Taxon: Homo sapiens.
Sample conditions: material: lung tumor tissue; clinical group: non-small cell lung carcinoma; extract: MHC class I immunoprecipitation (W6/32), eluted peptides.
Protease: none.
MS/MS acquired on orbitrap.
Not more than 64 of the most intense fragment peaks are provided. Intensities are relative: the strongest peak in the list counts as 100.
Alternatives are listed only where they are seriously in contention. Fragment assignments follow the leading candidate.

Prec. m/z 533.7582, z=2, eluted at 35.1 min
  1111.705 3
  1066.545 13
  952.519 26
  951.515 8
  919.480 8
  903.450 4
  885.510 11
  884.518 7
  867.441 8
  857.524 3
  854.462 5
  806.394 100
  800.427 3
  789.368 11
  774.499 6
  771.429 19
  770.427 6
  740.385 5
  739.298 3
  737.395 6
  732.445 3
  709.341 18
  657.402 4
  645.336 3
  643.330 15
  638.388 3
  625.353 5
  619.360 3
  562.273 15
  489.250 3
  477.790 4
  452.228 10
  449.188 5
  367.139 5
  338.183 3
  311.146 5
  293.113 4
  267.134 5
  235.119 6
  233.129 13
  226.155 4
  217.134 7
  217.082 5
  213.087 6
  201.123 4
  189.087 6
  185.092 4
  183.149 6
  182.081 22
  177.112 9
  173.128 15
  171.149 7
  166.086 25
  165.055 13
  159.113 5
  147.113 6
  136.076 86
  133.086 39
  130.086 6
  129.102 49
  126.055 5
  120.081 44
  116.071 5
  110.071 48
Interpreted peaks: 110.071 (imm(H)), 120.081 (imm(F)), 136.076 (imm(Y)), 182.081 (y1+), 233.129 (a2+), 338.183 (y2+), 452.228 (y7++), 562.273 (y4+), 709.341 (y5+), 789.368 (y6-NH3+), 806.394 (y6+), 903.450 (y7+)
Top hit: YPPFSHRY (99%)
Modified residues: none | Chemical formula: C52H67N13O12 | Calculated mass: 1065.5032 Da | Precursor error: -1.3 ppm | Matched intensity: 46% | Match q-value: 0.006 | From protein: Store-operated calcium entry-associated regulatory factor (SARAF, Q96BY9) | Position in protein: 207-214 | Species: Homo sapiens | Precursor neutral mass: 1065.502 Da | Residues the ladder does not order: S5-H6